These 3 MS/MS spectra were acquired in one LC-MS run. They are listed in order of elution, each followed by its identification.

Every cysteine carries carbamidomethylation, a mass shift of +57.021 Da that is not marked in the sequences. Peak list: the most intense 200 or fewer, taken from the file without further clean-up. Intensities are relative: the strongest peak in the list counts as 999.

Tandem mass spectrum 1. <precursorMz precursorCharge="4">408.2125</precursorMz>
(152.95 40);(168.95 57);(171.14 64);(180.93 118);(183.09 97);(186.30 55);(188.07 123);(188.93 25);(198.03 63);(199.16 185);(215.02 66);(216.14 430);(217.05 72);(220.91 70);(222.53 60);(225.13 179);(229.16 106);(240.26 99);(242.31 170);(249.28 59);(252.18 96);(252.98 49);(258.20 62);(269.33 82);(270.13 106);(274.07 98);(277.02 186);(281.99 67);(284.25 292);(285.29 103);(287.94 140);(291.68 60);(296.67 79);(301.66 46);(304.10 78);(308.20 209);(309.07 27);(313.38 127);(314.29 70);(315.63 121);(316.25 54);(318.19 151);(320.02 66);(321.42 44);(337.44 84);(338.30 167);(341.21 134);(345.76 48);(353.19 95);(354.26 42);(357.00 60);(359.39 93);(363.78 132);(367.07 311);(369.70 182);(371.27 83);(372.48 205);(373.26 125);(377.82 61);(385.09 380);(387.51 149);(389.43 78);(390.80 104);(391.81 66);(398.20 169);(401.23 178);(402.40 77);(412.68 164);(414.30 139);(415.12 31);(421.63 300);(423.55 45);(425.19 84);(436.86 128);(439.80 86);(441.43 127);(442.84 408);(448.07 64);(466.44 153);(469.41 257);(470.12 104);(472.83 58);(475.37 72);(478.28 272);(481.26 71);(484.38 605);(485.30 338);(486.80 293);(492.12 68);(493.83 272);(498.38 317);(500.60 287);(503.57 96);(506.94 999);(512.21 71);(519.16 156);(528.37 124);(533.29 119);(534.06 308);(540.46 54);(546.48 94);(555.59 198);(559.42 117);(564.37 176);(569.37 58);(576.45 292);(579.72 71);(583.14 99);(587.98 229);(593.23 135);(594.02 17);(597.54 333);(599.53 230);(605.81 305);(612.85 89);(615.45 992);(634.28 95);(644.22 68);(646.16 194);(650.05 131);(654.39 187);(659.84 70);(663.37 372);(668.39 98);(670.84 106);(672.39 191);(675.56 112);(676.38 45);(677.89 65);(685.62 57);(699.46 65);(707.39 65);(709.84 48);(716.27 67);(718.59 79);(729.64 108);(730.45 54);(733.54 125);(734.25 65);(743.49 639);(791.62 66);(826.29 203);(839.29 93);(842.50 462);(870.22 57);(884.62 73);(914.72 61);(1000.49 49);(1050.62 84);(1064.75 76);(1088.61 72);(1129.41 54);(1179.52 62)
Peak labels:
y2 +HK: 284.25
y3 +S: 371.27
y4 +L: 484.38
y5 +M: 615.45
y6 +K: 743.49
y7 +V: 842.50
y7^2+: 421.63
y8^2+ +L: 478.28
y9^2+ +G: 506.94
y10^2+ +D: 564.37
y12^2+ +DT: 672.39
b2 +TN: 216.14
b2-NH3: 199.16
b3-NH3: 270.13
b14-H2O^2+: 733.54
b7^2+ or y9^3+: 338.30
Ranking:
- TNADTDGLVKMLSHK 0.99
PTMs: none | Bonds covered: 11 of 14 | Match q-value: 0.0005 | From protein: Dihydrolipoyl dehydrogenase (DLD, A0A6J0SFW3) | Organism: Pogona vitticeps

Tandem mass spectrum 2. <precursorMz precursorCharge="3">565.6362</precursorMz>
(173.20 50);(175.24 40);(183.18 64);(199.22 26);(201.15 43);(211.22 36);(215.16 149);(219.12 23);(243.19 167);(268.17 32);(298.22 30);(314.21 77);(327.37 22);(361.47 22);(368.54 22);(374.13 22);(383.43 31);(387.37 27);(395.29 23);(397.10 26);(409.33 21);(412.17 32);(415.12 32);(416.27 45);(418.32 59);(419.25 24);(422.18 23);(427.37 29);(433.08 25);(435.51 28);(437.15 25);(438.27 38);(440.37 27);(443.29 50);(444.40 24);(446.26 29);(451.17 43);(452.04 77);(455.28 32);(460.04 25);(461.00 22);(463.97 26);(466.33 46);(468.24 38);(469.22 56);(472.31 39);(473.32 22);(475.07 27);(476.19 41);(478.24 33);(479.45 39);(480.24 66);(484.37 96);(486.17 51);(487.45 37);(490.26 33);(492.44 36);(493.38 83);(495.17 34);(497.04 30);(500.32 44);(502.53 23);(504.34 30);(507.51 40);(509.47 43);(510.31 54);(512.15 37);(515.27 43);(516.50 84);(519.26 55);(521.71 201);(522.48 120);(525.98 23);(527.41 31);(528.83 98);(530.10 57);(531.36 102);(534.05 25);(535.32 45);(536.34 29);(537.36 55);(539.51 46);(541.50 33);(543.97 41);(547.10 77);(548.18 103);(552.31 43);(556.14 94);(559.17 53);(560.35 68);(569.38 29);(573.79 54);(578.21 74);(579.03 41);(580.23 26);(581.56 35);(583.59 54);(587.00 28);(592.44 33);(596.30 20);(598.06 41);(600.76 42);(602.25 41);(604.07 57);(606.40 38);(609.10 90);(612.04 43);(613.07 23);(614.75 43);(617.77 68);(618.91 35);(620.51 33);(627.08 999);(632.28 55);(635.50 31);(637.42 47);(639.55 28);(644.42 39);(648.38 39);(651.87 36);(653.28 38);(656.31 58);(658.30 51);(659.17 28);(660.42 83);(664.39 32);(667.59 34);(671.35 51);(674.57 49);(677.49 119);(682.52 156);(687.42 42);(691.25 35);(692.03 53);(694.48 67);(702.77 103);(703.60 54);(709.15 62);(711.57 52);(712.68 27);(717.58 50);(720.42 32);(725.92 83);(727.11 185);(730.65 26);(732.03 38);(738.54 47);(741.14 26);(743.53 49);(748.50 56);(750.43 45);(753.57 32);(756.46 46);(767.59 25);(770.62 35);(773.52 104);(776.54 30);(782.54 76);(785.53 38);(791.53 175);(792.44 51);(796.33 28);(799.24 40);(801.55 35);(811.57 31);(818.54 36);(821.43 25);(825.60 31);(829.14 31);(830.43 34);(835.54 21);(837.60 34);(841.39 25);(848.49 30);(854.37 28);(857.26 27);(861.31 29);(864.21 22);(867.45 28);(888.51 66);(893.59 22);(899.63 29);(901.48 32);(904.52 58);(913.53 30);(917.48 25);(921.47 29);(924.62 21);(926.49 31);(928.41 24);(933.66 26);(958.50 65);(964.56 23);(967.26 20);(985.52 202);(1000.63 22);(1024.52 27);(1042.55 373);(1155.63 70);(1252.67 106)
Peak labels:
y1 +R: 175.24
y4 +DLK: 531.36
y5 +E: 660.42
y6 +L: 773.52
y7 +D: 888.51
y8 +P: 985.52
y8^2+: 493.38
y9 +G: 1042.55
y9^2+: 521.71
y10 +L: 1155.63
y11 +P: 1252.67
y11^2+: 627.08
y13^2+ +AE: 727.11
y14^2+ +E: 791.53
b2 +IE: 243.19
b3 +A: 314.21
b4 +E: 443.29
y8-H2O^2+: 484.37
y12-H2O^2+: 682.52
a2: 215.16
Ranking:
- IEAEPLGPDLEDLKR 0.99
PTMs: none | Bonds covered: 12 of 14 | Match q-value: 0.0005 | From protein: Dystrophin (DMD, A0A6J0TE40) | Organism: Pogona vitticeps

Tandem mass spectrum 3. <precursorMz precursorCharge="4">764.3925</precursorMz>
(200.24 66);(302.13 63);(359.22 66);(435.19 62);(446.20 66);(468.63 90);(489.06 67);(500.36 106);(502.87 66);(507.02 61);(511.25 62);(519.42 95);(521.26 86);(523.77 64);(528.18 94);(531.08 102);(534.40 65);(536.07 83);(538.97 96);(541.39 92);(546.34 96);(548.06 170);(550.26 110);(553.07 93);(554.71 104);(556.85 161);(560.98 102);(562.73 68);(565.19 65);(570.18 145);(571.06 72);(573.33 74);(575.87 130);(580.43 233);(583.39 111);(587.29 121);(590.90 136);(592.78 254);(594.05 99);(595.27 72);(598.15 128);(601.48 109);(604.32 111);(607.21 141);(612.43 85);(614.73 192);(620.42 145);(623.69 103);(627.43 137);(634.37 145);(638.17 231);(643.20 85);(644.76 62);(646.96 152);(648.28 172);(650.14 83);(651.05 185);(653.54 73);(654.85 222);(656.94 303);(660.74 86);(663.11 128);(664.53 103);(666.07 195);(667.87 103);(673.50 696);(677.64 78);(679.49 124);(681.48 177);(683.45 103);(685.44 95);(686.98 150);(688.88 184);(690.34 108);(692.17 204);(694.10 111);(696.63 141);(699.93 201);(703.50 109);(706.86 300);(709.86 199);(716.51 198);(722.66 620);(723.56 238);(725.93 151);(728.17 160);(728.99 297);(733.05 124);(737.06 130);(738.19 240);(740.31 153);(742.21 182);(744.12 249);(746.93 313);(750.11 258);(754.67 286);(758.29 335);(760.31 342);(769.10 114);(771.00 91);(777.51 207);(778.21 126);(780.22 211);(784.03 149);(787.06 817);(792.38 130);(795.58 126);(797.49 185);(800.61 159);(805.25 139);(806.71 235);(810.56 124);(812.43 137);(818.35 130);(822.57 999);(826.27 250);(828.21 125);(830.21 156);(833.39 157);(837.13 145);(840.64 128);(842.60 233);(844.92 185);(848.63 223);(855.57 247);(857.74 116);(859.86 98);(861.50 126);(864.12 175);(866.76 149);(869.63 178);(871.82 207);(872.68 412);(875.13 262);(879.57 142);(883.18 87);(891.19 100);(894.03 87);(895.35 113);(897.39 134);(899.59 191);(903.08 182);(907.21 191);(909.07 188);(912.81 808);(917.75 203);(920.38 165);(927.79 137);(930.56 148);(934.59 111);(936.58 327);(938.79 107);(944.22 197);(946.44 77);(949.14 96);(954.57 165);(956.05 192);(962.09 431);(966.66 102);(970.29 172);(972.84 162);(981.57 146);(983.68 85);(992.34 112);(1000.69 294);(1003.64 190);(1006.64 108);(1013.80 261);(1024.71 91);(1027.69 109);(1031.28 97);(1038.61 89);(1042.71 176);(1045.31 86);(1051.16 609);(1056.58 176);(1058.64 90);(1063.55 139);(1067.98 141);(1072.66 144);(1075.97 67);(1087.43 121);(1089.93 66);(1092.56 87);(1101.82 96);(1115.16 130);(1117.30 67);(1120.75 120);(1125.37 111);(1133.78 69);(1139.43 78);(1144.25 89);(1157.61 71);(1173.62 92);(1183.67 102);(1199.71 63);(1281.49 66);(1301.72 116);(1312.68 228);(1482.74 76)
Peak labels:
y13^2+: 673.50
y15^2+ +QV: 787.06
y16^2+ +A: 822.57
y18^2+ +EV: 936.58
y20^2+ +GA: 1000.69
y21^2+ +T: 1051.16
y27^3+: 912.81
b9: 954.57
b12 +TGA: 1183.67
b13 +E: 1312.68
b13^2+: 656.94
b14^2+ +V: 706.86
b15 +A: 1482.74
b18^2+ +QVA: 891.19
b3-H2O: 302.13
b17^2+ or a8: 855.57
Ranking:
- ATFPVRNPATGAEVAQVADCGVAEARAAVR 0.90
PTMs: only the fixed ones | Bonds covered: 9 of 29 | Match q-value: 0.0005 | From protein: Succinate-semialdehyde dehydrogenase (ALDH5A1, A0A6J0SLG5) | Organism: Pogona vitticeps

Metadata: The analysed material came from Pogona vitticeps. Digestion of the proteins employed trypsin. The spectra were recorded on Orbitrap Fusion Lumos. Low-resolution MS/MS; allow 0.5 m/z on fragment masses.